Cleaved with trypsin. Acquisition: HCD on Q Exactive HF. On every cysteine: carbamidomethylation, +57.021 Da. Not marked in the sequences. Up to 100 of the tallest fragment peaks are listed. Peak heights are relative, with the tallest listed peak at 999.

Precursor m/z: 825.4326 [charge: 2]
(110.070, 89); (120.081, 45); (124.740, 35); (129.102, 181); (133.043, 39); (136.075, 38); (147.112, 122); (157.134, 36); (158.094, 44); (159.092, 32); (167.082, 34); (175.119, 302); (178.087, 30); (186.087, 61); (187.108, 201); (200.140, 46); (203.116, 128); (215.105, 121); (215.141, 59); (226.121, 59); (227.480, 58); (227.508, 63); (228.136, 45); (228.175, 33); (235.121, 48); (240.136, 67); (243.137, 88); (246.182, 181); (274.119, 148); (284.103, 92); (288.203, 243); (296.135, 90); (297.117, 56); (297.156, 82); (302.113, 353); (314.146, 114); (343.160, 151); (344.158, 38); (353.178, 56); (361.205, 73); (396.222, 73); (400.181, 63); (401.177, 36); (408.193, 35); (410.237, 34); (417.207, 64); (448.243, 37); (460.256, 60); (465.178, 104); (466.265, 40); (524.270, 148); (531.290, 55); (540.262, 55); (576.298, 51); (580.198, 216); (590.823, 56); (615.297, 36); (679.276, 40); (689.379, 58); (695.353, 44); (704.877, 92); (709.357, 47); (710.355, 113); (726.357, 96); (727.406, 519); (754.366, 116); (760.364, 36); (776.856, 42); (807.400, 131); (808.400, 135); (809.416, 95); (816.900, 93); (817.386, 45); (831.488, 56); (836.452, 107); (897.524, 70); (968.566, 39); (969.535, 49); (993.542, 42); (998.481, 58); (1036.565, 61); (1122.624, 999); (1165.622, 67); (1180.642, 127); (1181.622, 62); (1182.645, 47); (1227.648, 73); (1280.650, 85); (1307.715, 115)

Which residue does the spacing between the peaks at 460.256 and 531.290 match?
Between the peaks lies a gap of 71.034, matching alanine (A), for which the residue mass is 71.037.

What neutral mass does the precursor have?
1648.851 Da, where the mass equals 2 times (m/z − 1.00728).

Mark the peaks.
175.119 -> y1 +R, 288.203 -> y2 +L, 460.256 -> y4 +GD, 531.290 -> y5 +A, 727.406 -> y7 +PV, 897.524 -> y9 +AV, 1122.624 -> y11 +PQ, 1307.715 -> y13 +GQ, 215.105 -> b2 +DV, 343.160 -> b3 +Q, 400.181 -> b4 +G, 158.094 -> y1-NH3, 187.108 -> a2, 228.136 -> internal VAG, 297.156 -> internal PQA, 314.146 -> internal QGQ, 396.222 -> internal PQAV

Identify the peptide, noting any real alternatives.
DVQGQPQAVPVAGDLR
Assignment confidence: high